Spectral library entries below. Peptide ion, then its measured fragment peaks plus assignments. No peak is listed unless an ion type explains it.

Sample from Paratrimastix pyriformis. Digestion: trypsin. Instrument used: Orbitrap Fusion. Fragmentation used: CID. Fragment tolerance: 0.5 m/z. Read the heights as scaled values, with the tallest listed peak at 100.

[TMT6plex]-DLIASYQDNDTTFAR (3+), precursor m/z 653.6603
mz=246.26 int=6 = y2;
mz=393.27 int=13 = y3;
mz=394.26 int=5 = y3 M+1;
mz=446.90 int=11 = b6^2+;
mz=458.32 int=4 = b2;
mz=494.25 int=12 = y4;
mz=495.19 int=6 = y4 M+1;
mz=501.83 int=3 = b7-H2O^2+;
mz=534.19 int=9 = y9^2+;
mz=568.49 int=7 = b8^2+;
mz=571.39 int=18 = b3;
mz=572.44 int=5 = b3 M+1;
mz=595.27 int=11 = y5;
mz=596.25 int=4 = y5 M+1;
mz=642.21 int=100 = b4;
mz=710.37 int=7 = y6;
mz=711.41 int=22 = b5-H2O;
mz=729.45 int=23 = b5;
mz=730.53 int=13 = b5 M+1;
mz=733.76 int=14 = b11^2+;
mz=824.31 int=11 = y7;
mz=825.41 int=8 = y7 M+1;
mz=848.88 int=22 = b13-H2O^2+ or b13-NH3^2+;
mz=892.51 int=14 = b6;
mz=921.44 int=3 = y8-H2O;
mz=939.49 int=25 = y8;
mz=940.45 int=14 = y8 M+1;
mz=1050.46 int=5 = y9-NH3;
mz=1051.51 int=3 = y9-NH3 M+1;
mz=1067.59 int=10 = y9;
mz=1068.67 int=7 = y9 M+1
Confidence: secure

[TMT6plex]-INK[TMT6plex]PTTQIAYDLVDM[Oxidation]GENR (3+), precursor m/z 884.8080
mz=621.42 int=47 = b7^2+;
mz=677.90 int=50 = b8^2+;
mz=713.52 int=64 = b9^2+;
mz=737.24 int=13 = y6;
mz=794.91 int=27 = b10^2+;
mz=836.36 int=14 = y7;
mz=852.54 int=100 = b11^2+;
mz=909.07 int=37 = b12^2+;
mz=958.67 int=25 = b13^2+;
mz=1007.33 int=9 = b14-H2O^2+;
mz=1016.04 int=61 = b14^2+;
mz=1064.50 int=9 = y9;
mz=1155.81 int=10 = y18^2+;
mz=1182.89 int=14 = b17^2+;
mz=1227.72 int=19 = y10;
mz=1298.68 int=19 = y11;
mz=1425.90 int=6 = b9
Confidence: secure

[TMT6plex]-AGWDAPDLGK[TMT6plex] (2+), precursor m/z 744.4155
mz=273.13 int=3 = a1;
mz=301.33 int=6 = b1;
mz=376.31 int=4 = y1;
mz=433.33 int=9 = y2;
mz=516.39 int=6 = a3;
mz=544.31 int=8 = b3;
mz=545.25 int=1 = b3 M+1;
mz=546.36 int=53 = y3;
mz=547.43 int=3 = y3 M+1;
mz=644.33 int=2 = y4-NH3;
mz=659.31 int=100 = b4;
mz=660.28 int=7 = b4 M+1;
mz=712.36 int=24 = b5-H2O;
mz=713.34 int=2 = b5-H2O M+1;
mz=730.35 int=21 = b5;
mz=735.41 int=14 = p-H2O^2+;
mz=758.43 int=20 = y5;
mz=759.36 int=2 = y5 M+1;
mz=829.56 int=87 = y6;
mz=942.59 int=41 = b7;
mz=944.67 int=13 = y7;
mz=1055.63 int=5 = b8;
mz=1112.56 int=2 = b9;
mz=1130.66 int=5 = y8;
mz=1187.78 int=9 = y9;
mz=1188.83 int=2 = y9 M+1
Confidence: secure

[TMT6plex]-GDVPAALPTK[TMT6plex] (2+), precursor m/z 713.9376
mz=287.35 int=3 = b1;
mz=376.34 int=13 = y1;
mz=402.23 int=93 = b2;
mz=403.05 int=4 = b2 M+1;
mz=473.26 int=11 = a3;
mz=477.44 int=2 = y2;
mz=501.31 int=54 = b3;
mz=502.27 int=2 = b3 M+1;
mz=556.41 int=2 = y3-H2O;
mz=574.34 int=92 = y3;
mz=575.47 int=5 = y3 M+1;
mz=598.33 int=4 = b4;
mz=641.40 int=2 = a5;
mz=669.36 int=13 = b5;
mz=687.51 int=26 = y4;
mz=704.96 int=15 = p-H2O^2+;
mz=740.43 int=30 = b6;
mz=758.56 int=10 = y5;
mz=825.52 int=5 = a7;
mz=829.58 int=5 = y6;
mz=853.56 int=57 = b7;
mz=854.72 int=3 = b7 M+1;
mz=908.64 int=2 = y7-H2O;
mz=926.76 int=100 = y7;
mz=1007.65 int=2 = y8-H2O;
mz=1025.65 int=31 = y8;
mz=1140.75 int=2 = y9
Confidence: secure

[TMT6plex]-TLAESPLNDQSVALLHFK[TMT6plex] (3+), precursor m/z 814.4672
mz=376.29 int=38 = y1;
mz=444.16 int=11 = b2 or y5^2+;
mz=523.39 int=77 = y2;
mz=524.46 int=16 = y2 M+1;
mz=586.04 int=15 = b9^2+;
mz=636.29 int=11 = y9^2+;
mz=644.37 int=41 = b4;
mz=645.27 int=8 = b4 M+1;
mz=649.74 int=12 = b10^2+;
mz=660.34 int=100 = y3;
mz=661.45 int=41 = y3 M+1;
mz=684.62 int=83 = b11-H2O^2+;
mz=693.59 int=53 = b11^2+;
mz=703.44 int=12 = a5;
mz=713.35 int=9 = b5-H2O;
mz=731.40 int=63 = b5;
mz=732.51 int=26 = b5 M+1;
mz=742.82 int=8 = b12^2+;
mz=769.46 int=8 = b13-H2O^2+;
mz=773.48 int=46 = y4;
mz=774.52 int=30 = y4 M+1;
mz=778.31 int=25 = b13^2+;
mz=856.38 int=10 = y13^2+;
mz=886.70 int=24 = y5;
mz=887.72 int=13 = y5 M+1;
mz=899.87 int=16 = y14^2+;
mz=941.65 int=24 = b7;
mz=942.64 int=9 = b7 M+1;
mz=957.62 int=29 = y6;
mz=958.62 int=21 = y6 M+1;
mz=960.31 int=36 = b16^2+;
mz=1033.94 int=27 = b17^2+;
mz=1055.68 int=10 = b8;
mz=1056.64 int=20 = y7;
mz=1143.69 int=15 = y8;
mz=1170.72 int=18 = b9;
mz=1171.80 int=9 = b9 M+1
Confidence: secure

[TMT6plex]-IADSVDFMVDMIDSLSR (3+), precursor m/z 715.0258
mz=262.18 int=25 = y2;
mz=375.26 int=21 = y3;
mz=386.36 int=13 = a2;
mz=414.29 int=10 = b2;
mz=462.40 int=32 = y4;
mz=489.32 int=45 = b7^2+;
mz=545.80 int=10 = b8-H2O^2+;
mz=554.83 int=62 = b8^2+;
mz=559.39 int=16 = y5-H2O;
mz=577.30 int=62 = y5;
mz=578.28 int=11 = y5 M+1;
mz=583.71 int=15 = y10^2+;
mz=598.29 int=10 = b4-H2O;
mz=604.40 int=77 = b9^2+;
mz=661.79 int=24 = b10^2+;
mz=690.33 int=50 = y6;
mz=705.92 int=12 = y12-H2O^2+;
mz=727.41 int=56 = b11^2+;
mz=783.91 int=92 = b12^2+;
mz=821.49 int=32 = y7;
mz=830.40 int=18 = b6;
mz=932.60 int=100 = b15-H2O^2+;
mz=936.57 int=49 = y8;
mz=977.58 int=46 = b7;
mz=1035.73 int=24 = y9;
mz=1108.62 int=12 = b8;
mz=1322.83 int=10 = b10
Confidence: secure